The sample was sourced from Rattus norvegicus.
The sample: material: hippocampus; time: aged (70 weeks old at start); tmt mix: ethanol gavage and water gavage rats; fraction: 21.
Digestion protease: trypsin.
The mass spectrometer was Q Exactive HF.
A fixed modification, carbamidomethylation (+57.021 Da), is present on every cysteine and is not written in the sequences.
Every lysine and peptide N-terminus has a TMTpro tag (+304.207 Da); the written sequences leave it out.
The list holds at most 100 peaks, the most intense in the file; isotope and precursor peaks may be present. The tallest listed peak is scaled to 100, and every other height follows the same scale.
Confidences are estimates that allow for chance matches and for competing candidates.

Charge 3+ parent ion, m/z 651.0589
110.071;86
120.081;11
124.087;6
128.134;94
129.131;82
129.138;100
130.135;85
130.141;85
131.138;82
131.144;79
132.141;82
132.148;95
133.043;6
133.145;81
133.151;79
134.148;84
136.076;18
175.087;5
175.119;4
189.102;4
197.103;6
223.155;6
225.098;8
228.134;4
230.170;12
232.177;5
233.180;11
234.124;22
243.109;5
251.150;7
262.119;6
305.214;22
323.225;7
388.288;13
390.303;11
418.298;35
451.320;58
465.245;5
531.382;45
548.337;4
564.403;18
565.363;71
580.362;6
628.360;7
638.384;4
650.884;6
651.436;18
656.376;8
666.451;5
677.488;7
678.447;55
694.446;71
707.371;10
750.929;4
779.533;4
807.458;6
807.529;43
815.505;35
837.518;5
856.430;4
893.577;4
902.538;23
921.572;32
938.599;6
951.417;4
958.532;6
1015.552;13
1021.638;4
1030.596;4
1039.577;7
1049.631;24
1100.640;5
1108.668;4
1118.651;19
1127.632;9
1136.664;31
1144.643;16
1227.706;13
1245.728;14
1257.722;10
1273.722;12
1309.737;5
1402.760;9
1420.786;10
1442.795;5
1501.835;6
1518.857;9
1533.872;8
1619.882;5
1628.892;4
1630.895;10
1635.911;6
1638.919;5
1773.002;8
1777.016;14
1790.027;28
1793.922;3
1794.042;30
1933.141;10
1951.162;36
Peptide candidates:
1. IIYLNQSHLNK, probability 0.99
Modified residues: only the fixed ones
Precursor error: +0.0 ppm
Bond coverage: 10 of 10
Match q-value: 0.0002
Order not fixed by the main ion series: none
Labelled peaks:
110.071	imm(H)
128.134	tag reporter
129.131	tag reporter
129.138	tag reporter
130.135	tag reporter
130.141	tag reporter
131.138	tag reporter
131.144	tag reporter
132.141	tag reporter
132.148	tag reporter
133.145	tag reporter
133.151	tag reporter
134.148	tag reporter
136.076	imm(Y)
197.103	int(SH-28)
223.155	int(HL-28)
225.098	int(SH)
228.134	int(LN)
243.109	int(NQ)
251.150	int(HL)
305.214	cleaved tag
390.303	a1
418.298	b1
451.320	y1
531.382	b2
548.337	y2-17
565.363	y2
628.360	b8-18^2
666.451	a3
678.447	y3
694.446	b3
750.929	b10^2
779.533	a4
807.529	b4
815.505	y4
893.577	a5
902.538	y5
921.572	b5
1021.638	a6
1030.596	y6
1049.631	b6
1108.668	a7
1118.651	b7-18
1136.664	b7
1144.643	y7
1245.728	a8
1257.722	y8
1273.722	b8
1420.786	y9
1533.872	y10
1951.162	parent